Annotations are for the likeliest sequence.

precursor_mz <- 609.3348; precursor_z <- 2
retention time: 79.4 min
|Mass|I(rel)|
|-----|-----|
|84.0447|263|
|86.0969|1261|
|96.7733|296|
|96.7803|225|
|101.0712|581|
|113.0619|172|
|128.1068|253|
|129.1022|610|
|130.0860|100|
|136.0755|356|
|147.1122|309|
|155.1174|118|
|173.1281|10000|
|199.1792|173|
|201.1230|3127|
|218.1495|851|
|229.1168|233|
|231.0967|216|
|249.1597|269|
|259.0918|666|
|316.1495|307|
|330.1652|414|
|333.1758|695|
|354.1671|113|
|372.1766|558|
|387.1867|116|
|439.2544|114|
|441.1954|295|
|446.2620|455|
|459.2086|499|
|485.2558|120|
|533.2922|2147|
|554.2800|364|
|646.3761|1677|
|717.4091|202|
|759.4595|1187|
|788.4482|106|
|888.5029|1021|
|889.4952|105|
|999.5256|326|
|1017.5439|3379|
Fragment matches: imm. E-H2O at 84.04, imm. L/I at 86.10, y1-H2O at 129.10, y1-NH3 at 130.09, y1 at 147.11, a2 at 173.13, b2 at 201.12, y2 at 218.15, int(VE) at 229.12, int(EE-CO) at 231.10, int(EE) at 259.09, y3-NH3 at 316.15, b3 at 330.17, y3 at 333.18, int(EEL-H2O) at 354.17, int(EEL) at 372.18, int(SLDA) at 387.19, b4-H2O at 441.20, y4 at 446.26, b4 at 459.21, y5 at 533.29, b5-H2O at 554.28, y6 at 646.38, y7 at 759.46, y8 at 888.50, y9-H2O at 999.53, y9 at 1017.54
Rank 1: TVEELISLDAK
Match probability: 0.99
Alternative assignments: none found
Modifications: none
Molecular formula: C53H92N12O20
Theoretical neutral mass: 1216.6551 Da
Intensity explained: 91%
Bonds covered: 9 of 10
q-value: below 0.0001
Protein match: Manganese-dependent inorganic pyrophosphatase (ppaC, P37487)
Location: 195-205
Protein's organism: Bacillus subtilis
Observed mass: 1216.655 Da

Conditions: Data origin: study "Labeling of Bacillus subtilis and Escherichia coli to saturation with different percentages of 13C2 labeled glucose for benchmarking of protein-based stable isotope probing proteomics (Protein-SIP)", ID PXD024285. The study's record names Escherichia coli and Bacillus subtilis subsp. subtilis 6051-HGW. Conditions of this sample: strain: ATCC 6051; material: cells; medium: Bacillus minimal medium with glucose; treatment: glucose-2-13C labeling; dose: 0% 13C2 glucose (natural abundance). The digestion used trypsin. Fragmentation: HCD; instrument: Q Exactive Plus.